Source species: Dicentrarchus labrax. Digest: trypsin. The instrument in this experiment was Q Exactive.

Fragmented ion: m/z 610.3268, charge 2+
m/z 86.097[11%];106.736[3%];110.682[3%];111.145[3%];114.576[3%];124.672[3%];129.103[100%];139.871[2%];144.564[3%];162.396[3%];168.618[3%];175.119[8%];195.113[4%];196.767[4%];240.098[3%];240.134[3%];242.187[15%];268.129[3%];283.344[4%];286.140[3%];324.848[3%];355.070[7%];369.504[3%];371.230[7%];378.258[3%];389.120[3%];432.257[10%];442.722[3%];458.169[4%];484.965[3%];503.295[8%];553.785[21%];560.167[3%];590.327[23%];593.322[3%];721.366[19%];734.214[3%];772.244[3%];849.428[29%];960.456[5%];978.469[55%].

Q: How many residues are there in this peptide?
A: 11 residues in total.

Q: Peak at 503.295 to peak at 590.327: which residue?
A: The two peaks differ by 87.032; this matches serine (S), residue mass 87.032.

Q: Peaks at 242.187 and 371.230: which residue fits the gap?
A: It works out to 129.043, which fits glutamate (E) (residue mass 129.043).

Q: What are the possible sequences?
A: LKEQMSAGSLR
Assignment confidence: 0.99

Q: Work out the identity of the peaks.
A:
imm. L/I: 86.097
y1: 175.119
b2: 242.187
b3: 371.230
y4: 432.257
y5: 503.295
y10 2+: 553.785
y6: 590.327
y7: 721.366
y8: 849.428
y9-H2O: 960.456
y9: 978.469

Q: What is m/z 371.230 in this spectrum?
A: The peak at m/z 371.230 belongs to b3, i.e. the first 3 residues (LKE), charge 1+.

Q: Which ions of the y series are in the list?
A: y1, y4, y5, y6, y7, y8, y9 and y10.

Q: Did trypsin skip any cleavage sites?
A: 1, after K2.